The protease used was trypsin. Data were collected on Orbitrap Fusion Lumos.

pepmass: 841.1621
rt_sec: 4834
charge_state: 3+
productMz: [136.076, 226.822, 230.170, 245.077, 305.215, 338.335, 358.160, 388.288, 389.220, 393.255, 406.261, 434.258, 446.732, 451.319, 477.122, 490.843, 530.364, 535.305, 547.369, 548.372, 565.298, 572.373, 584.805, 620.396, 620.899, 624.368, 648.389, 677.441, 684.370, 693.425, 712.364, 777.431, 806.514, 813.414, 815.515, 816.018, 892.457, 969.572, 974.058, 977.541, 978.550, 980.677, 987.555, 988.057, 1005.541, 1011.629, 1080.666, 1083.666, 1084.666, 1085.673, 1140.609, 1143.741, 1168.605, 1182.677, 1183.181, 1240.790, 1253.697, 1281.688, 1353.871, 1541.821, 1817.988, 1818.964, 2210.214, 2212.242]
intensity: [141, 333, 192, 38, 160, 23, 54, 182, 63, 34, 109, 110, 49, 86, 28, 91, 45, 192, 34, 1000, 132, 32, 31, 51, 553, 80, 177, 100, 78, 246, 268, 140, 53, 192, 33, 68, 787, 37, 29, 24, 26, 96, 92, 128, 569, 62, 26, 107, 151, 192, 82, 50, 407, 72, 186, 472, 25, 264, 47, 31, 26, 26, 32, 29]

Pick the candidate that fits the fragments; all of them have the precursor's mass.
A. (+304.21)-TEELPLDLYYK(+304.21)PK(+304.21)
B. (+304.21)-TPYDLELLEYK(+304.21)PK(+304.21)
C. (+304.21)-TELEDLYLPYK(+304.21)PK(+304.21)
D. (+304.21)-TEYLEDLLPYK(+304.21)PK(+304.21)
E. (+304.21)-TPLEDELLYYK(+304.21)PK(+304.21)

Best fit: C

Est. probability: 0.99
Peak labels:
ion	m/z
y1 +K(+304.21)	451.319
y2 +P	548.372
y3 +K(+304.21)	980.677
y3(2+)	490.843
y4 +Y	1143.741
y4(2+)	572.373
y5 +P	1240.790
y5(2+)	620.899
y6 +L	1353.871
y6(2+)	677.441
y8(2+) +LY	815.515
b1 +(+304.21)-T	406.261
b2 +E	535.305
b3 +L	648.389
b4 +E	777.431
b5 +D	892.457
b6 +L	1005.541
b7 +Y	1168.605
b8 +L	1281.688
b11(2+) +PYK(+304.21)	987.555
y2-18	530.364
b11-18(2+)	978.550
a3	620.396
a6	977.541
a7	1140.609
a8	1253.697
internal ED	245.077
internal LED	358.160
internal PYK(+304.21)	693.425
internal LPYK(+304.21)	806.514
imm Y	136.076
intact tag	305.215
b11(2+) M+1	988.057